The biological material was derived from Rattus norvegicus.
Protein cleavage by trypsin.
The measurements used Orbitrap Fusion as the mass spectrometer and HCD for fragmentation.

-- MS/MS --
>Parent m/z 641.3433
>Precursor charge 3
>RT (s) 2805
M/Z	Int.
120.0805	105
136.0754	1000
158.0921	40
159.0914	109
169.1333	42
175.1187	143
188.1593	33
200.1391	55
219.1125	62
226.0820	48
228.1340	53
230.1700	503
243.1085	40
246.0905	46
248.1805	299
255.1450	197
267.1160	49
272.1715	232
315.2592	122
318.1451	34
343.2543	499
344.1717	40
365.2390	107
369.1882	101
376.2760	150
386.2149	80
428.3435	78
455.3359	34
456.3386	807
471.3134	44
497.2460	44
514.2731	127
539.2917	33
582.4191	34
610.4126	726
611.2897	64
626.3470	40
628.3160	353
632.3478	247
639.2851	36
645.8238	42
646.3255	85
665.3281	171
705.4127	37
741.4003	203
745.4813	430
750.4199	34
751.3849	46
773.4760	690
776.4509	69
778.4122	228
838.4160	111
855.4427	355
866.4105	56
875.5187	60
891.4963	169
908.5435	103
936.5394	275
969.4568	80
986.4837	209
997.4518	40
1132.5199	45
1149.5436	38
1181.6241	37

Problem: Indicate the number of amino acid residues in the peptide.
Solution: The peptide is 14 residues long.

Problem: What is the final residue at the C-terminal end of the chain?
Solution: Residue: arginine (R).

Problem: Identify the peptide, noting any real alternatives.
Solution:
1. (tmt)-LLPGYYMNLNQNPR (prob. 0.99)

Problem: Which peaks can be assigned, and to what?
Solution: 136.0754 (Imm-Y); 158.0921 (y(1)-NH3); 175.1187 (y(1)); 200.1391 (internal NL-CO); 228.1340 (internal NL); 230.1700 (whole tag); 243.1085 (internal NQ); 246.0905 (internal MN); 255.1450 (y(2)-NH3); 272.1715 (y(2)); 315.2592 (a(1)); 318.1451 (internal PGY); 343.2543 (b(1)); 369.1882 (y(3)-NH3); 386.2149 (y(3)); 428.3435 (a(2)); 456.3386 (b(2)); 497.2460 (y(4)-NH3); 514.2731 (y(4)); 582.4191 (a(4)); 610.4126 (b(4)); 611.2897 (y(5)-NH3); 628.3160 (y(5)); 741.4003 (y(6)); 745.4813 (a(5)); 773.4760 (b(5)); 838.4160 (y(7)-NH3); 855.4427 (y(7)); 908.5435 (a(6)); 936.5394 (b(6)); 969.4568 (y(8)-NH3); 986.4837 (y(8)); 1132.5199 (y(9)-NH3); 1149.5436 (y(9)); 1181.6241 (b(8))